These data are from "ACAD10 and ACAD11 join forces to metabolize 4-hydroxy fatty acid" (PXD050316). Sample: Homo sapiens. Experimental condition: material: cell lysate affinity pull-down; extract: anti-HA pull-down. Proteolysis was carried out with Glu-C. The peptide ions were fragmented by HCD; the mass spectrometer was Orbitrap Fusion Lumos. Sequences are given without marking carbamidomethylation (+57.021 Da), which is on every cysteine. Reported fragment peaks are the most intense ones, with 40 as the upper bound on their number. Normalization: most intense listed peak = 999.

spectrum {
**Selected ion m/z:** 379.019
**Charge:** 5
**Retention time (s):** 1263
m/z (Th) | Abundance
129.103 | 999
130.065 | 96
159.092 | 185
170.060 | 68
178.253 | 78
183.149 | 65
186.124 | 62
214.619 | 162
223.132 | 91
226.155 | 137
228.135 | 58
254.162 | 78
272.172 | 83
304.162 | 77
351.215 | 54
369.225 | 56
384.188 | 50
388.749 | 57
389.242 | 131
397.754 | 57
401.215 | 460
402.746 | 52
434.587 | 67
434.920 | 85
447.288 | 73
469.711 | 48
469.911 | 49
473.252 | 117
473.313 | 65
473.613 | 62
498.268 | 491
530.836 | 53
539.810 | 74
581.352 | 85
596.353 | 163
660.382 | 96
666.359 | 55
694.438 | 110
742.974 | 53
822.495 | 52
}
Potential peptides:
1. KGTWVQLKRQPAPPRE (99%)
PTMs: none
Monoisotopic mass: 1890.0588 Da
Explained intensity: 39%
Protein: Large ribosomal subunit protein eL21 (RPL21, P46778)
Residues: 122-137
Protein's organism: Homo sapiens
Order not shown by the fragments: K1-G2, T3-W4, K8-Q10, P11-A12, R15-E16
Peak labels: 498.27 = y4 | 401.22 = y3 | 159.09 = imm(W) | 596.35 = y10 2+ | 473.25 = b4 | 660.38 = y11 2+ | 304.16 = y2 | 539.81 = y9 2+ | 186.12 = b2 | 473.61 = y12 3+ | 666.36 = y6 | 351.22 = int(PPR) | 384.19 = y3-NH3